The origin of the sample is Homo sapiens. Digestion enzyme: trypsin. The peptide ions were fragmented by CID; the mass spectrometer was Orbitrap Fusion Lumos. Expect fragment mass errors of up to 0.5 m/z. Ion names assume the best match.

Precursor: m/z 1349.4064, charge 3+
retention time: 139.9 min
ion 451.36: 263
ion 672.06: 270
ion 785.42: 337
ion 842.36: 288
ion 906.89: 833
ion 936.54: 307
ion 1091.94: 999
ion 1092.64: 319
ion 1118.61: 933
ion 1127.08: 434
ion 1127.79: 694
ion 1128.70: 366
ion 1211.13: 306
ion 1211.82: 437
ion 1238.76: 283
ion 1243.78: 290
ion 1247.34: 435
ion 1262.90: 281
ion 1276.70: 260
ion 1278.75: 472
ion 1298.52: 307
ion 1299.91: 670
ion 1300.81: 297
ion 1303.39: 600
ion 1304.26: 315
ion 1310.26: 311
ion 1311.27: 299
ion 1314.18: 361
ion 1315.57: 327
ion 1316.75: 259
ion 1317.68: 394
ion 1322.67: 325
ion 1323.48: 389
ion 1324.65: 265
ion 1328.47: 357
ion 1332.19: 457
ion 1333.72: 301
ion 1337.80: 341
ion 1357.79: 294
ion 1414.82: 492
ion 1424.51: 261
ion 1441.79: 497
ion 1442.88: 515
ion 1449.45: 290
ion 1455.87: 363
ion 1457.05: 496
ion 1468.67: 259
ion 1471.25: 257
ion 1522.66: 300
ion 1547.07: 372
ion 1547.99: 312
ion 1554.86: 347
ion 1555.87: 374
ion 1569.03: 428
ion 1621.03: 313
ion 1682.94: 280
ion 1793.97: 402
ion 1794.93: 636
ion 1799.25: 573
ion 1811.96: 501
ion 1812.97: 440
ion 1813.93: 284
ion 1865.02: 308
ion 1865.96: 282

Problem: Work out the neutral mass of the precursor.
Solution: The m/z less the proton mass (1.00728), all multiplied by 3, is 4045.197 Da.

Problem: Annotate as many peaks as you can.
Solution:
* 451.36 = y1 +K(tmtpro)
* 936.54 = y5
* 1278.75 = y8 +QTI
* 1441.79 = y9 +Y
* 1554.86 = y10 +L
* 1793.97 = y13 +PAA
* 1865.02 = y14 +A
* 1243.78 = b5
* 672.06 = b6(2+) +V
* 1455.87 = b7 +I
* 1569.03 = b8 +L
* 1682.94 = b9 +N
* 842.36 = b9(2+)
* 1811.96 = b10 +E
* 1091.94 = b14(2+)
* 1127.08 = b15(2+) +A
* 1211.13 = b17(2+) +PA
* 1303.39 = b19(2+) +AL
* 1555.87 = b23(2+)
* 1442.88 = y9 M+1
* 1812.97 = b10 M+1
* 1865.96 = y14 M+1

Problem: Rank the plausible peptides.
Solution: (tmtpro)-YIK(tmtpro)DDVILNEPSADAPAALYQTIEENIK(tmtpro), probability 99%